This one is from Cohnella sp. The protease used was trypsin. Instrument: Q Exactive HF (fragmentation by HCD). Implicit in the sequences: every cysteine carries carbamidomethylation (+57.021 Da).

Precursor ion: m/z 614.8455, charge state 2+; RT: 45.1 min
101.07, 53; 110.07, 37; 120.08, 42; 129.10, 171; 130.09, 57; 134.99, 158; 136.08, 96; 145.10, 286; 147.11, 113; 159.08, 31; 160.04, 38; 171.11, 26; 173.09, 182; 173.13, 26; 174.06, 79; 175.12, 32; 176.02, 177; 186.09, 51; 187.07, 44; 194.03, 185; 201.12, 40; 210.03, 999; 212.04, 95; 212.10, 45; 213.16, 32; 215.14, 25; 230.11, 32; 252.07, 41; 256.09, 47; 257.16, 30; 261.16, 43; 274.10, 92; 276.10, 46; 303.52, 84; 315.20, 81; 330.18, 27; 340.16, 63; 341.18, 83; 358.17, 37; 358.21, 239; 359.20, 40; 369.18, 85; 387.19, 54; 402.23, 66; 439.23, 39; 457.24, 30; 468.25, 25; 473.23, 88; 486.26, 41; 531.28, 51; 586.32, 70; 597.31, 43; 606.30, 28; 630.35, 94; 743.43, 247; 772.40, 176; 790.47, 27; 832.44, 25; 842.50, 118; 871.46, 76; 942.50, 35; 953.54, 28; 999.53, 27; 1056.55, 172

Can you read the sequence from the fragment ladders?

The precursor m/z of 614.8455 at charge 2+ translates to a neutral mass of 1227.676 Da.

y ladder from the C-terminus, baseline water + proton = 19.018:
y1 147.11: +128.09 = K
y3 315.20: +168.09 = possibly A + P (order not shown)
y4 402.23: +87.03 = S
y5 531.28: +129.05 = E
y6 630.35: +99.07 = V
y7 743.43: +113.08 = L/I
y8 842.50: +99.07 = V
Taking the last y ion from MH+ leaves 386.18 = a gap, not read here

b series (read from the N-terminus; start 1.007, a proton):
b? 187.07: +186.06 = possibly W, or A + D, or E + G (order not shown)
b? 274.10: +87.03 = S
b? 387.19: +113.09 = L/I
b? 486.26: +99.07 = V

Putting the steps together: (186.06 Da)SLVLVES(168.09 Da)K. This is not a full sequence. L is written for L/I.

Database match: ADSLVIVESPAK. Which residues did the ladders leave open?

AD accounts for the 186.06 gap (calc. 186.064).
PA accounts for the 168.09 gap (calc. 168.090).
Total: 1227.671 Da calculated, 1227.676 Da from the precursor.

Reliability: 99%
Fragment ions: 129.10 y1-H2O, 130.09 y1-NH3, 147.11 y1, 159.08 a2, 187.07 b2, 201.12 y2-NH3, 256.09 b3-H2O, 274.10 b3, 315.20 y3, 369.18 b4-H2O, 387.19 b4, 402.23 y4, 468.25 b5-H2O, 486.26 b5, 531.28 y5, 630.35 y6, 743.43 y7, 842.50 y8